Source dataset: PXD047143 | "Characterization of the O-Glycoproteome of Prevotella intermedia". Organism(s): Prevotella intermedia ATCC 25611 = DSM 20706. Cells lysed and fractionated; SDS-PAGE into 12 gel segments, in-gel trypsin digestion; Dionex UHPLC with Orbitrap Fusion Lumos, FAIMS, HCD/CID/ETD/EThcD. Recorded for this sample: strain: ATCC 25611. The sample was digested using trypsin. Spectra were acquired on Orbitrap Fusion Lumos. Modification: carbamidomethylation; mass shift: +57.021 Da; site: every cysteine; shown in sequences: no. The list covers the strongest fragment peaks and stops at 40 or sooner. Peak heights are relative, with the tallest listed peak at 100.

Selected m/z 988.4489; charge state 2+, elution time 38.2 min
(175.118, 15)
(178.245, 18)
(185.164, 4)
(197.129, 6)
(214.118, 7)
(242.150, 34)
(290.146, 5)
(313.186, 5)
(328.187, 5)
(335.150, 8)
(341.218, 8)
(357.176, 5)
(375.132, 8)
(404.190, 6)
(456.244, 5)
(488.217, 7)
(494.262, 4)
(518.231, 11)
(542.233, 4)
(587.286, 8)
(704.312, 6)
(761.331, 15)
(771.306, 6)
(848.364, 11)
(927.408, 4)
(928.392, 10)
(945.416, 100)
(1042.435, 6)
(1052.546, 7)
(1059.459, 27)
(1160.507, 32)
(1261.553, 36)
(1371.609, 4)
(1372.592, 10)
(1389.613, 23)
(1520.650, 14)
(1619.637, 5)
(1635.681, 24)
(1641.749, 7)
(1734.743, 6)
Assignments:
175.12: y1+
290.15: y2+
404.19: y3+
518.23: y4+
704.31: y5+
761.33: y6+
848.36: y7+
945.42: y8+
1059.46: y9+
1160.51: y10+
1261.55: y11+
1389.61: y12+
1520.65: y13+
1635.68: y14+
1734.74: y15+
242.15: b3+
341.22: b4+
456.24: b5+
587.29: b6+
927.41: y8-H2O+
928.39: y8-NH3+
1042.44: y9-NH3+
1371.61: y12-H2O+
1372.59: y12-NH3+
328.19: int(IVD)
375.13: int(DMQ)
542.23: int(PSGWN)
Proposed sequence: GAIVDMQTTNPSGWNNDR, 99%
Calculated mass: 1974.8854 Da
Precursor error: -1.1 ppm
Intensity explained: 83%
Bonds covered: 15 of 17
From protein: Type I pullulanase (pulA, A0A2M8TN47)
Location: 110-127
Order taken from the database: G1-I3